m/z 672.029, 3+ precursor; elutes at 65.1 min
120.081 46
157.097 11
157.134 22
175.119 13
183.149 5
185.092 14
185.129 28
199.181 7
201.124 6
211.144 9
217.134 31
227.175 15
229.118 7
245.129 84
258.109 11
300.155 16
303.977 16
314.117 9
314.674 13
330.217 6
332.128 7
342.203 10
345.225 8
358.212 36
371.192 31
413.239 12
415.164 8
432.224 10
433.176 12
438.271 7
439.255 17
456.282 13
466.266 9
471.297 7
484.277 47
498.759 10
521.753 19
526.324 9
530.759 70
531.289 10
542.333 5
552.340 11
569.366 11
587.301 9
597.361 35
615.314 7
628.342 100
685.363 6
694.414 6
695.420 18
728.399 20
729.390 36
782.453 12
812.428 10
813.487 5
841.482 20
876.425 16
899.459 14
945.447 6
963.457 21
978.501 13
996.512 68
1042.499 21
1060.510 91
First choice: LAADLLPFIPSM[Oxidation]TPGEVAR (prob. 99%)
Elemental formula: C91H148N22O27S | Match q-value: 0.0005 | Neutral mass: 2013.065 Da
Ion assignments: 120.081 -> imm(F), 157.097 -> PS-CO internal, 157.134 -> a2, 175.119 -> y1, 183.149 -> LP-CO internal, 185.092 -> PS internal, 185.129 -> b2, 199.181 -> LL-CO internal, 201.124 -> DL-CO internal, 211.144 -> LP internal, 217.134 -> PF-CO internal, 227.175 -> LL internal, 229.118 -> DL internal, 245.129 -> PF internal, 258.109 -> AAD internal, 300.155 -> ADL internal, 314.117 -> PSM[Oxidation]-H2O internal, 314.674 -> y6^2, 332.128 -> PSM[Oxidation] internal, 342.203 -> DLL internal, 345.225 -> y3, 358.212 -> LPF internal, 371.192 -> b4, 413.239 -> ADLL internal, 433.176 -> PSM[Oxidation]T internal, 439.255 -> DLLP internal, 456.282 -> a5, 466.266 -> b5-H2O, 471.297 -> LLPF internal, 484.277 -> b5, 498.759 -> y10-CH4SO^2, 521.753 -> y10-H2O^2, 530.759 -> y10^2, 531.289 -> y5, 569.366 -> a6, 587.301 -> y11^2, 597.361 -> b6, 628.342 -> y6, 694.414 -> b7, 729.390 -> y7, 812.428 -> y8-CH4SO, 813.487 -> a8, 841.482 -> b8, 876.425 -> y8, 899.459 -> y9-CH4SO, 945.447 -> y9-H2O, 963.457 -> y9, 996.512 -> y10-CH4SO, 1042.499 -> y10-H2O, 1060.510 -> y10

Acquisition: Species: Mus musculus. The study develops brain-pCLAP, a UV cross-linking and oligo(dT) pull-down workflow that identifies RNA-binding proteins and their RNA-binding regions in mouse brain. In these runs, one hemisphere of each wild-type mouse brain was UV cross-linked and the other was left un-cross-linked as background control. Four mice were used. Recorded for this sample: material: brain hemisphere dissociated cells; genotype: wild type (R6/2 littermate); treatment: UV cross-linked (254 nm); extract: oligo(dT) pull-down of RNA-bound peptides; method: Q Exactive HF, C18 nanoLC, DDA. Enzyme: trypsin. The technique used to fragment the peptides was HCD.